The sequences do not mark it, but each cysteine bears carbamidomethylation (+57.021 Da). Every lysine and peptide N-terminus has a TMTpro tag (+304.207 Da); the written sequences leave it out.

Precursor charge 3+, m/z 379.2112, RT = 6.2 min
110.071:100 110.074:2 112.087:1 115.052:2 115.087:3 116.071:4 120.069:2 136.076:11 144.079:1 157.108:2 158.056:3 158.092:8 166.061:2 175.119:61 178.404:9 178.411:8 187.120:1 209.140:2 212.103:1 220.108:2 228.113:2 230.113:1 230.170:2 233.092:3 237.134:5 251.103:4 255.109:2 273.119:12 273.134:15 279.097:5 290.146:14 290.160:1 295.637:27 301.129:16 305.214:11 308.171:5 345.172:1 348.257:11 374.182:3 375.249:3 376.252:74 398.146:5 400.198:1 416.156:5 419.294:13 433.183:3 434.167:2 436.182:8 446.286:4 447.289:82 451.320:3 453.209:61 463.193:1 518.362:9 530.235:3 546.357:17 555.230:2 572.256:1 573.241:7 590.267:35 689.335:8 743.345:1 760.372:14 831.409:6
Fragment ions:
- y1+, 175.119
- y2+, 290.146
- y3+, 453.209
- y4+, 590.267
- y4++, 295.637
- y5+, 689.335
- y5++, 345.172
- y6+, 760.372
- b1+, 376.252
- b2+, 447.289
- b3+, 546.357
- y1-H2O+, 157.108
- y1-NH3+, 158.092
- y2-NH3+, 273.119
- y3-NH3+, 436.182
- y4-H2O+, 572.256
- y4-NH3+, 573.241
- y6-NH3+, 743.345
- a1+, 348.257
- a2+, 419.294
- a3+, 518.362
- internal VH-CO, 209.140
- internal VH, 237.134
- internal YD-CO, 251.103
- internal HY-CO, 273.134
- internal YD, 279.097
- internal HY, 301.129
- internal AVH, 308.171
- internal VHY, 400.198
- internal HYD, 416.156
- imm H, 110.071
- imm R-NH3, 112.087
- imm Y, 136.076
- intact tag, 305.214
Peptide: AAVHYDR
Reliability: 0.99
Mods: only the fixed ones | Elemental formula: C44[13C]7H79N13[15N]2O14 | Monoisotopic mass: 1134.6106 Da | Precursor error: +1.0 ppm | Source protein: THO complex subunit 4 (ALYREF, Q86V81) | Protein positions: 135-141

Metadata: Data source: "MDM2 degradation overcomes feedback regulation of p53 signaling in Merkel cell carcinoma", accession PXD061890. This sample is of Homo sapiens origin. Proteolysis was carried out with trypsin. Instrument: Orbitrap Fusion Lumos; fragmentation: HCD.